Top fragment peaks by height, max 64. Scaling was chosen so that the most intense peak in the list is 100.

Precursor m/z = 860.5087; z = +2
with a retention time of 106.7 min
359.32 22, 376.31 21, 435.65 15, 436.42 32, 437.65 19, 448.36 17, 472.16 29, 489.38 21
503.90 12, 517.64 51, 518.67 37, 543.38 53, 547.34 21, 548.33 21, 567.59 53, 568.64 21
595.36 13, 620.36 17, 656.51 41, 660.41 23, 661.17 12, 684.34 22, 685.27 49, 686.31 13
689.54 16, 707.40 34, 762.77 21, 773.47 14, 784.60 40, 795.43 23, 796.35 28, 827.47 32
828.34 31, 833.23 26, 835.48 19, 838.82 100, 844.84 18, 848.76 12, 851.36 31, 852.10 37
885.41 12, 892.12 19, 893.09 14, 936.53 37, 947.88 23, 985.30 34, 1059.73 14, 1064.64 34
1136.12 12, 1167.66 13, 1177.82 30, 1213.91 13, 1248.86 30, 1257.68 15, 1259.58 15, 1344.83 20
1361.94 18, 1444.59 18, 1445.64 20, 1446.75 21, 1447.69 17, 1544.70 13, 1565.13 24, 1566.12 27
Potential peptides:
#1 [TMT6plex]-ELALQTQSMLK[TMT6plex]: near certain
Mods: a TMT 6/10/11-plex tag on the N-terminus and a TMT 6/10/11-plex tag on K11 | Theoretical neutral mass: 1719.0006 Da | Intensity explained: 33% | Bonds covered: 10 of 10 | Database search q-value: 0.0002 | Source protein: DEAD-box ATP-dependent RNA helicase 28 (PAPYR_582, A0ABQ8UTZ3) | Observed mass: 1719.003 Da | Order not fixed by the main ion series: none
Assignments: 359.32 is b1; 376.31 is y1; 472.16 is b2; 489.38 is y2; 543.38 is b3; 620.36 is y3; 656.51 is b4; 689.54 is y4-H2O; 707.40 is y4; 784.60 is b5; 835.48 is y5; 851.36 is parent-H2O++; 885.41 is b6; 936.53 is y6; 1064.64 is y7; 1177.82 is y8; 1248.86 is y9; 1344.83 is b10; 1361.94 is y10

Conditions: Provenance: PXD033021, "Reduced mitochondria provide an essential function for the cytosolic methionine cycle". Taxonomy: Paratrimastix pyriformis. Sample details: material: cells; tmt channels: differential centrifugation subcellular fractions (LOPIT). Enzyme: trypsin. For these measurements the instrument was Orbitrap Fusion and fragmentation was done by CID. The fragment scans are low resolution (about ±0.5 m/z).